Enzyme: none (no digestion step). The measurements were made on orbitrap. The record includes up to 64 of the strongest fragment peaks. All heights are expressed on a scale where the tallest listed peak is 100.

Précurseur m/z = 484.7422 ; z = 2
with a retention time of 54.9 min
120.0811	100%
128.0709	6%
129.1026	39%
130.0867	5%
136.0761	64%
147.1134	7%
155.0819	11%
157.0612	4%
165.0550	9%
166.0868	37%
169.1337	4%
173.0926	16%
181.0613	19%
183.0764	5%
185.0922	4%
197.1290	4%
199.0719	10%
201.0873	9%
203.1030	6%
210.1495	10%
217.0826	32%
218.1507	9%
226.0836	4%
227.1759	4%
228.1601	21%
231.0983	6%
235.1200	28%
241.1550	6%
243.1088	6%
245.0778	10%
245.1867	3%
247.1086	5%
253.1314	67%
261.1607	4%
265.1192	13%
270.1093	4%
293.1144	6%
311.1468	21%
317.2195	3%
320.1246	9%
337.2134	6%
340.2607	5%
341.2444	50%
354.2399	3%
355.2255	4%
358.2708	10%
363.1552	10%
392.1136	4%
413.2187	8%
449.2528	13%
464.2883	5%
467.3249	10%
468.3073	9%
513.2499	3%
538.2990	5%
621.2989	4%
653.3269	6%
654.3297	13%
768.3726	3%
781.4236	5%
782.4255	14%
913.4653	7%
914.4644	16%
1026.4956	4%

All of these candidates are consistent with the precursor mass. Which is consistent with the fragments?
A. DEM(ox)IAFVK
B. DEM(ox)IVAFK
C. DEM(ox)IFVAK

C.

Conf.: 99%
Annotation:
- immonium F, 120.08
- y1-H2O, 129.10
- y1-NH3, 130.09
- y1, 147.11
- a2, 217.08
- y2, 218.15
- b2, 245.08
- y3, 317.22
- b3, 392.11
- y4, 464.29